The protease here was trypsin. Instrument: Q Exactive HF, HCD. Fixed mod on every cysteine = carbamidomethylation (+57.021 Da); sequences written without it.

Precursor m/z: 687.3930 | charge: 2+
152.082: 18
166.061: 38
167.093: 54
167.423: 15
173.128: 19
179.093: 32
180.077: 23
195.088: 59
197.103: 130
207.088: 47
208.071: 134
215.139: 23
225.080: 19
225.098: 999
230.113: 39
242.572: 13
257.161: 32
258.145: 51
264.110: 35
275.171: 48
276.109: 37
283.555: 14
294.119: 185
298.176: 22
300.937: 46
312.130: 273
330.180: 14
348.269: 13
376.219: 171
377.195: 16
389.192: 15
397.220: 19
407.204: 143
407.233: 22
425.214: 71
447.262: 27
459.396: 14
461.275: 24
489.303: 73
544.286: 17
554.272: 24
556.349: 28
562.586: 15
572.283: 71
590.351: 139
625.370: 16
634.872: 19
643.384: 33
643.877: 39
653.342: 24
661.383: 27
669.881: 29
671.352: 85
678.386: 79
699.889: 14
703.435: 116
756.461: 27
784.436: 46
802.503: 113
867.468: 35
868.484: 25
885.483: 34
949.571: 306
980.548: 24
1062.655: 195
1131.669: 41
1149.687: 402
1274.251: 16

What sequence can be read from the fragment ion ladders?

The 2+ precursor ion, m/z 687.3930, has neutral mass 1372.771 Da.

y-ion ladder, read starting at the C-terminus, from H2O plus a proton (19.018):
y2 275.171: +256.153 = a gap, perhaps K + Q
y3 376.219: +101.048 = T
y4 489.303: +113.084 = L/I
y5 590.351: +101.048 = T
y6 703.435: +113.084 = L/I
y7 802.503: +99.068 = V
y8 949.571: +147.068 = F
y9 1062.655: +113.084 = L/I
y10 1149.687: +87.032 = S
Taking the last y ion from MH+ leaves 224.09 = a gap, perhaps H + S

b series read N-terminus first; origin at a proton (1.007):
b2 225.098: +224.091 = a gap, perhaps H + S
b3 312.130: +87.032 = S
b4 425.214: +113.084 = L/I
b5 572.283: +147.069 = F
b6 671.352: +99.069 = V
b7 784.436: +113.084 = L/I
b8 885.483: +101.047 = T

Together the steps give [224.091]SLFVLTLT[256.153], with each open stretch written as its mass. L stands for leucine or isoleucine, which have the same mass.

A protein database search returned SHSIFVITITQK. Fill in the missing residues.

224.091 Da is SH, whose residues add up to 224.091.
256.153 Da is QK, whose residues add up to 256.154.
Calculated mass 1372.771 Da; observed 1372.771 Da.

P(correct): 99%
Peaks accounted for: 197.103 -> a2 | 207.088 -> b2-H2O | 215.139 -> int(IT) | 225.098 -> b2 | 230.113 -> int(TQ) | 257.161 -> y2-H2O | 258.145 -> y2-NH3 | 275.171 -> y2 | 294.119 -> b3-H2O | 312.130 -> b3 | 376.219 -> y3 | 397.220 -> a4 | 407.204 -> b4-H2O | 425.214 -> b4 | 447.262 -> int(SIFV) | 461.275 -> int(FVIT) | 489.303 -> y4 | 544.286 -> a5 | 554.272 -> b5-H2O | 572.283 -> b5 | 590.351 -> y5 | 634.872 -> y11-H2O^2 | 643.877 -> y11^2 | 653.342 -> b6-H2O | 671.352 -> b6 | 678.386 -> prec-H2O^2 | 703.435 -> y6 | 784.436 -> b7 | 802.503 -> y7 | 867.468 -> b8-H2O | 885.483 -> b8 | 949.571 -> y8 | 980.548 -> b9-H2O | 1062.655 -> y9 | 1131.669 -> y10-H2O | 1149.687 -> y10